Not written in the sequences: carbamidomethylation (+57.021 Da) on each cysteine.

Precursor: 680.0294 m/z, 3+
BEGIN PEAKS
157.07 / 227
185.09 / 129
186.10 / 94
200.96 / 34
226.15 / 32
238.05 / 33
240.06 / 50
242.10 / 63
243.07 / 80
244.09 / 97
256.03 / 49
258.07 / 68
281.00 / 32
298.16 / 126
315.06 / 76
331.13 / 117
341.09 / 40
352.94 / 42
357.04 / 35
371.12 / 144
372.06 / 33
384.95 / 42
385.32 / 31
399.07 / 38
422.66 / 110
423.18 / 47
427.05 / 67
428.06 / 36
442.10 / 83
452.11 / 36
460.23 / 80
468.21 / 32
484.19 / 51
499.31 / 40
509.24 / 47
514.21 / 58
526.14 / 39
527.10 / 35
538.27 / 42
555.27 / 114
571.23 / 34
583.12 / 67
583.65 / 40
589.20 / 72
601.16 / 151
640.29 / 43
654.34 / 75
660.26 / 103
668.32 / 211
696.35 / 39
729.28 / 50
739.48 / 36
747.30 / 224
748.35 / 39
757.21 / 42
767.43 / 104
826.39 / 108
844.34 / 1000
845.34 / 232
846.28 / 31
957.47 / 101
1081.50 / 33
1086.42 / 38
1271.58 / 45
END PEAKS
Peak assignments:
mz,ion
244.09,y2 +PK
331.13,y3 +S
460.23,y4 +E
589.20,y5 +E
660.26,y6 +A
747.30,y7 +S
844.34,y8 +P
422.66,y8(2+)
957.47,y9 +L
1086.42,y10 +E
1271.58,y12 +GQ
185.09,b2 +AI
298.16,b3 +L
555.27,b5 +EQ
668.32,b6 +L
767.43,b7 +V
1081.50,b10 +GQE
226.15,y2-H2O
442.10,y4-H2O
571.23,y5-H2O
729.28,y7-H2O
826.39,y8-H2O
538.27,b5-NH3
157.07,a2
748.35,y7 13C
845.34,y8 13C
Call: AILEQLVGQELPSAEESPK (confidence 99%)
Matched intensity: 64%
Neutral mass: 2037.066 Da

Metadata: Proteolysis: trypsin. Fragmentation by HCD. Expect fragment mass errors of up to 0.5 m/z.